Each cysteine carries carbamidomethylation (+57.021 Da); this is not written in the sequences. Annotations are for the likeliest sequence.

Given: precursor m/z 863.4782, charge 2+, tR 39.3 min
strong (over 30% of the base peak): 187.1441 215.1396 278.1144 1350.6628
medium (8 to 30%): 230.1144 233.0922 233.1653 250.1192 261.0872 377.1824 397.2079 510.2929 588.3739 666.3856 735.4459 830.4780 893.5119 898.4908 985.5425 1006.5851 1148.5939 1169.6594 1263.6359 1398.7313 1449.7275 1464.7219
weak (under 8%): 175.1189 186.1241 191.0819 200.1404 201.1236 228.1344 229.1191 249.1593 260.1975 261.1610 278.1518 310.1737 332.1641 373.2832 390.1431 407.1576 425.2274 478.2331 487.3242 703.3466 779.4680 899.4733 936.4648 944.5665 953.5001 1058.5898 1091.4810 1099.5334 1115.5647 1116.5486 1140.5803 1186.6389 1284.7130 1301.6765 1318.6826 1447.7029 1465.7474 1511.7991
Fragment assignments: a2 = 187.1441; b2 = 215.1396; y2 = 310.1737; y3 = 397.2079; y4 = 510.2929; y6 = 666.3856; y7 = 779.4680; y8 = 893.5119; y10 = 1169.6594; y12 = 1398.7313
First choice: TLIDNYINIGVISYK
How sure: very strong, 99%
Error: +4.0 ppm; Intensity explained: 22%
Further peaks fit a co-eluting peptide: YNVSDYSYFTNLLK, charge 2, m/z 863.92; its peaks: y2 = 260.1975; b2 = 278.1144; y3 = 373.2832; b3 = 377.1824; y4 = 487.3242; y5 = 588.3739; y6 = 735.4459; y8 = 985.5425; y9 = 1148.5939; y10 = 1263.6359; y11 = 1350.6628; y12 = 1449.7275

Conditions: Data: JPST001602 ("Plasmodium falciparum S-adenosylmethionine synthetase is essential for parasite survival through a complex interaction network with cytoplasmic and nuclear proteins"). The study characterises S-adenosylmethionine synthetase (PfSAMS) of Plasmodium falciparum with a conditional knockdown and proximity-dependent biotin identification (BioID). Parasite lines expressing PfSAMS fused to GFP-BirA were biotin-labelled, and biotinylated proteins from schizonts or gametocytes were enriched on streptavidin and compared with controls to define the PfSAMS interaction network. Digestion protease: trypsin. The data were collected using HCD fragmentation.